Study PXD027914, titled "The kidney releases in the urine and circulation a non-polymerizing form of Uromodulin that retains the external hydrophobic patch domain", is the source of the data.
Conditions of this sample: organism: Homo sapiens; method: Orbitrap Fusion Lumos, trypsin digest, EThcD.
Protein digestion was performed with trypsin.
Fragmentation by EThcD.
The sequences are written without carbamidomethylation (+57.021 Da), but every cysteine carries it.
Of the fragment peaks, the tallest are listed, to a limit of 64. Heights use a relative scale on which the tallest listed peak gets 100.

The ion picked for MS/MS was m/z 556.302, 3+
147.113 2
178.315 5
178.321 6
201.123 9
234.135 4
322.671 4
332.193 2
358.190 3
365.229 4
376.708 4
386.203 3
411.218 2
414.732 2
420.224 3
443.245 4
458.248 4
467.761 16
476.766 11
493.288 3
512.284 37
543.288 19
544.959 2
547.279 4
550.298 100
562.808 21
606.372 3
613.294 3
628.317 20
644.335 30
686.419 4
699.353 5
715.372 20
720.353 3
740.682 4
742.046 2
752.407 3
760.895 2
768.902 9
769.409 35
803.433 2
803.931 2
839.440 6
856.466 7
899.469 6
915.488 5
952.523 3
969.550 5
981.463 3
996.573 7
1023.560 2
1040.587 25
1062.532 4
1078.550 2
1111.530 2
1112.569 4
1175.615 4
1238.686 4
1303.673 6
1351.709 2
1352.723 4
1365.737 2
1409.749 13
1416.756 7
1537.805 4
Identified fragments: 147.113 y_1, 332.193 y_3, 543.288 y_5, 644.335 y_6, 322.671 y_6^2, 715.372 y_7, 358.190 y_7^2, 414.732 y_8^2, 915.488 y_9, 458.248 y_9^2, 1078.550 y_10, 628.317 z_6, 699.353 z_7, 899.469 z_9, 1062.532 z_10, 1175.615 z_11, 1303.673 z_12, 1416.756 z_13, 752.407 b_6, 376.708 b_6^2, 839.440 b_7, 420.224 b_7^2, 952.523 b_8, 476.766 b_8^2, 1023.560 b_9, 512.284 b_9^2, 562.808 b_10^2, 760.895 b_14^2, 365.229 c_3, 493.288 c_4, 606.372 c_5, 856.466 c_7, 969.550 c_8, 1040.587 c_9, 1238.686 c_11, 1352.723 c_12, 1409.749 c_13, 1537.805 c_14, 769.409 c_14^2, 411.218 b_7-H2O^2, 467.761 b_8-H2O^2, 550.298 p-H2O^3, 201.123 internal SL
Peptide: HPLQLYSLATPNGQK
Posterior probability: 99%
Mods: none; Calculated mass: 1665.8839 Da; Explained intensity: 86%; Bond coverage: 13 of 14; Residues whose order the peaks leave open: H1-P2